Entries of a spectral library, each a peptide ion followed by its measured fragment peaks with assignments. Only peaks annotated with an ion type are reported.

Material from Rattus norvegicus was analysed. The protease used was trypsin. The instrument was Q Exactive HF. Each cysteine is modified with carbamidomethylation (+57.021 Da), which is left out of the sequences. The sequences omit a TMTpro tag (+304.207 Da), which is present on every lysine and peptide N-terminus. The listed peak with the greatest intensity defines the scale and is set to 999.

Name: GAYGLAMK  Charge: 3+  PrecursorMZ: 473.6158
136.08 165 Y immonium
143.12 26 internal GL-CO
171.11 16 internal GL
175.09 59 internal AM-CO
203.08 11 internal AM
305.21 51 cleaved tag
362.24 42 b1
405.28 37 a2
433.27 235 b2
451.32 546 y1
568.34 38 a3
582.36 342 y2
596.34 172 b3
625.36 20 a4
653.36 999 b4
653.40 151 y3
738.45 98 a5
766.44 252 b5
809.48 12 a6
837.48 87 b6
Chance of being right: 99%

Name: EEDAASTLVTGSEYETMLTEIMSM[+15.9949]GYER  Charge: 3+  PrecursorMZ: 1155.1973
136.08 185 Y immonium
175.12 184 y1
304.16 67 y2
524.25 151 y4
678.33 189 b3
694.32 178 y6-CH4SO
749.36 272 b4
758.31 262 y6
820.40 573 b5
825.36 266 y7-CH4SO
889.35 267 y7
889.42 199 b6-H2O
907.43 179 b6
938.44 185 y8-CH4SO
990.47 659 b7-H2O
1002.44 171 y8
1008.48 369 b7
1067.48 172 y9-CH4SO
1103.55 696 b8-H2O
1121.57 618 b8
1131.48 187 y9
1168.53 369 y10-CH4SO
1220.63 999 b9
1232.53 323 y10
1281.61 265 y11-CH4SO
1321.68 407 b10
1345.61 244 y11
1360.69 163 b11-H2O
1378.69 92 b11
1412.66 123 y12-CH4SO
1465.73 72 b12
1476.66 104 y12
1513.70 131 y13-CH4SO
1577.70 111 y13
1594.78 77 b13
1642.75 93 y14-CH4SO
1706.74 69 y14
1805.80 88 y15-CH4SO
Chance of being right: 98%